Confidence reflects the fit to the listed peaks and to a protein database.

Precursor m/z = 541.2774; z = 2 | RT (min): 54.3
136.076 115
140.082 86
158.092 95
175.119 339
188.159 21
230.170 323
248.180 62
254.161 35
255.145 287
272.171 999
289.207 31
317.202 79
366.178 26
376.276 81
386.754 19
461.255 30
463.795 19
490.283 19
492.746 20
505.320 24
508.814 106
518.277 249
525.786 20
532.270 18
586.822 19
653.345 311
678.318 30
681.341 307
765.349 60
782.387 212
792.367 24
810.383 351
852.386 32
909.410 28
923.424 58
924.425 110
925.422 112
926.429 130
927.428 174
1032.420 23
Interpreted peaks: 175.119 y1, 272.171 y2, 678.318 y6, 765.349 y7, 317.202 b1, 461.255 b3, 518.277 b4, 681.341 b5, 810.383 b6, 158.092 y1-NH3, 254.161 y2-H2O, 255.145 y2-NH3, 792.367 b6-H2O, 289.207 a1, 490.283 a4, 653.345 a5, 782.387 a6, 532.270 p-H2O++, 136.076 immonium Y, 230.170 whole tag
Likeliest peptide: [TMT6plex]-SSGGYEPR (confident)
Modified residues: a TMT 6/10/11-plex tag on the N-terminus
Molecular formula: C43[13C]4H73N12[15N]O16
Calculated mass: 1080.5403 Da
Intensity explained: 77%
Bonds covered: 7 of 7
Protein's organism: Homo sapiens
Residues the ladder does not order: none

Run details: Sample origin: Homo sapiens. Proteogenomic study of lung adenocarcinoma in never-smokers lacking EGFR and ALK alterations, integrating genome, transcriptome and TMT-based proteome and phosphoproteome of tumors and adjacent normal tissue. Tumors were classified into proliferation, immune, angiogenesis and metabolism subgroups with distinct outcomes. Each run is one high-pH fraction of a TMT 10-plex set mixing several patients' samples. Sample details: material: lung tissue; clinical group: never-smoker lung adenocarcinoma without EGFR or ALK alteration; extract: tryptic peptides, high-pH reversed-phase fraction, global proteome; fraction: 12. The digesting enzyme was trypsin. Measured on Q Exactive (HCD).